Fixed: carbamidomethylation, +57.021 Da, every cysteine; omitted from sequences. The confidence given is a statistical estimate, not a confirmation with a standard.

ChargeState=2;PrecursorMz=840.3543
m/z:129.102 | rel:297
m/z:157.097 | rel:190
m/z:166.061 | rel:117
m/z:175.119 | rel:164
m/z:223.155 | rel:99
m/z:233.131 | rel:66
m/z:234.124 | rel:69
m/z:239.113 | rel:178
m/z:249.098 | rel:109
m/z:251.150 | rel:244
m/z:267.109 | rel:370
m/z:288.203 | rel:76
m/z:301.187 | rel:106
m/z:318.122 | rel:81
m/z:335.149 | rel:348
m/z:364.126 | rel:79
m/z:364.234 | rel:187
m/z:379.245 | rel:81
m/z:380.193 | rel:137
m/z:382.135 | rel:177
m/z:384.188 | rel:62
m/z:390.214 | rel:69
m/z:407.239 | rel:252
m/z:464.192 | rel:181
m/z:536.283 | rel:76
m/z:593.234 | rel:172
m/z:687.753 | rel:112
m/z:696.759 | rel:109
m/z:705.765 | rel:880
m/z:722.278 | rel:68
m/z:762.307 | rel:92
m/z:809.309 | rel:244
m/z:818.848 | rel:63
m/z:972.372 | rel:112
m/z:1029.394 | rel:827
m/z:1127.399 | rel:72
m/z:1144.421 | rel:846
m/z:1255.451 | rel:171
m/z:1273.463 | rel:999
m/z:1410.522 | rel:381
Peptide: (carb)-IIHEDGYSEEECR
Reliability: 0.99
Lower-ranked matches: none
Modifications: carbamylation on the N-terminus | Formula: C68H102N20O28S | Mass error: +2.8 ppm | Matched intensity: 90% | Bonds covered: 12 of 12 | Measured neutral mass: 1678.694 Da
Fragment assignments:
m/z 129.10: a1
m/z 157.10: b1
m/z 175.12: y1
m/z 223.16: int. IH-CO
m/z 239.11: int. HE-CO
m/z 249.10: int. HE-H2O
m/z 251.15: int. IH
m/z 267.11: int. HE
m/z 318.12: y2-NH3
m/z 335.15: y2
m/z 364.13: int. HED-H2O
m/z 379.25: a3
m/z 380.19: int. IHE
m/z 382.14: int. HED
m/z 407.24: b3
m/z 464.19: y3
m/z 536.28: b4
m/z 593.23: y4
m/z 696.76: y11-H2O^2
m/z 705.77: y11^2
m/z 722.28: y5
m/z 762.31: y12^2
m/z 809.31: y6
m/z 972.37: y7
m/z 1029.39: y8
m/z 1127.40: y9-NH3
m/z 1144.42: y9
m/z 1255.45: y10-H2O
m/z 1273.46: y10
m/z 1410.52: y11

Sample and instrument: The specimen is from Homo sapiens. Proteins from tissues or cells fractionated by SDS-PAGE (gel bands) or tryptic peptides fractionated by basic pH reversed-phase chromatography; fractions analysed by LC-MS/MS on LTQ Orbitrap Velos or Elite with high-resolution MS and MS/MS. Sample conditions: clinical group: histologically normal; time: adult; material: CD4+ T cells; extract: basic reversed-phase peptide fractionation; method: basic reversed-phase fractionation, LTQ Orbitrap Elite; fraction: 07. Cleavage enzyme: trypsin. These are HCD spectra.